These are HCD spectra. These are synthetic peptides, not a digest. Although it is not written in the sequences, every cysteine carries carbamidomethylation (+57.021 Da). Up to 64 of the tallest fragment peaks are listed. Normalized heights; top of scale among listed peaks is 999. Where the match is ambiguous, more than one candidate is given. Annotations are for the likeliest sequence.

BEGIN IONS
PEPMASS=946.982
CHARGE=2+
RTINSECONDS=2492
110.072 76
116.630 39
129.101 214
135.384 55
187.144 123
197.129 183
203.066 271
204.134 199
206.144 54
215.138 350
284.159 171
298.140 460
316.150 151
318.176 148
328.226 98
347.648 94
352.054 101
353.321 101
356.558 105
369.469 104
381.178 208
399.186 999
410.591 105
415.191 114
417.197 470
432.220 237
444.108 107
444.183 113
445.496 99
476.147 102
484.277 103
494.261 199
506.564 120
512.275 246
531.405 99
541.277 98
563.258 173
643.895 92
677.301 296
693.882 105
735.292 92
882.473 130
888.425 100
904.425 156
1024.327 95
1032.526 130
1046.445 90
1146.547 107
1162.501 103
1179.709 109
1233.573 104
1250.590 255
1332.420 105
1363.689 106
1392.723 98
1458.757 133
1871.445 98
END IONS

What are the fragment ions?
204.13 is y2+ +GK; 318.18 is y3+ +N; 432.22 is y4+ +N; 563.26 is y5+ +M; 677.30 is y6+ +N; 904.43 is y8+ +NI; 1032.53 is y9+ +K; 1250.59 is y11+ +SM; 1363.69 is y12+ +I; 203.07 is b2+ +DS; 316.15 is b3+ +I; 417.20 is b4+ +T; 129.10 is y1-H2O+; 415.19 is y4-NH3+; 1146.55 is y10-NH3+; 1233.57 is y11-NH3+; 1458.76 is y13-H2O+; 298.14 is b3-H2O+; 399.19 is b4-H2O+; 512.28 is b5-H2O+; 187.14 is internal-IT-CO; 197.13 is internal-IT-H2O; 215.14 is internal-IT

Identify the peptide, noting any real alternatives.
  DSITLISMKNINMNNGK, probability 99%

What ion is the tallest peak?
m/z 399.186 is assigned as b4-H2O+, that is, the first 4 residues (DSIT), charge 1+ after loss of water.